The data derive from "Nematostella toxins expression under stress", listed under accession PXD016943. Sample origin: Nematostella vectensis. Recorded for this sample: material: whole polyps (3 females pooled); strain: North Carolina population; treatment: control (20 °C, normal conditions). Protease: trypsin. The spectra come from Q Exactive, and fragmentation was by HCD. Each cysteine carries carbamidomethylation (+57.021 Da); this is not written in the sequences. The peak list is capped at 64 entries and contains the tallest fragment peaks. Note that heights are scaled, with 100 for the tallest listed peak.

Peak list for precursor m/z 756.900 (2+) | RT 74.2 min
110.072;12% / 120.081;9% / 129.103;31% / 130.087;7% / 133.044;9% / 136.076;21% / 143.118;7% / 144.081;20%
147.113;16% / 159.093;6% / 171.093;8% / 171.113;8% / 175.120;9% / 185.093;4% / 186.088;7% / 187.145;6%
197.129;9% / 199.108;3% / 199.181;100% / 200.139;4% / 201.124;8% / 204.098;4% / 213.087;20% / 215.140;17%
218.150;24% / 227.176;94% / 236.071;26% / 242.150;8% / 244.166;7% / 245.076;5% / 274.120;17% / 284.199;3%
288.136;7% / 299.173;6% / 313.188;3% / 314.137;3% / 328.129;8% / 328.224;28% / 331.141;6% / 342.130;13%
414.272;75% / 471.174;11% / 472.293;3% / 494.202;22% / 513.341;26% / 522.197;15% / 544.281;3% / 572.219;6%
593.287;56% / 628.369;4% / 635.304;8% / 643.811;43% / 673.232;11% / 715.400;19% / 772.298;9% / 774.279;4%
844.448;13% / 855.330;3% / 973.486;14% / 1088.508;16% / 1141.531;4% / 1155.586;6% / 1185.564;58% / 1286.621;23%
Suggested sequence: LITPDEESDVPVAK - 99%
Explained intensity: 73%
Backbone bonds with an ion: 11 of 13
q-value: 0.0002
Source protein: Caprin-1 dimerization domain-containing protein (NEMVEDRAFT_v1g245801, A7SK30)
Taxon: Nematostella vectensis
Stretches of unproven order: P11-V12
Explained peaks: 129.103 -> y1-H2O+, 130.087 -> y1-NH3+, 143.118 -> internal-VA-CO, 147.113 -> y1+, 171.113 -> internal-VA, 185.093 -> internal-PD-CO, 187.145 -> internal-IT-CO, 197.129 -> internal-VP, 199.108 -> internal-TP, 199.181 -> a2+, 200.139 -> y2-H2O+, 201.124 -> y2-NH3+, 213.087 -> internal-PD, 215.140 -> internal-IT, 218.150 -> y2+, 227.176 -> b2+, 245.076 -> internal-DE, 314.137 -> internal-TPD, 328.224 -> b3+, 342.130 -> internal-PDE, 414.272 -> y4+, 471.174 -> internal-PDEE, 513.341 -> y5+, 593.287 -> y11++, 628.369 -> y6+, 643.811 -> y12++, 673.232 -> internal-PDEESD, 715.400 -> y7+, 844.448 -> y8+, 973.486 -> y9+, 1088.508 -> y10+, 1185.564 -> y11+, 1286.621 -> y12+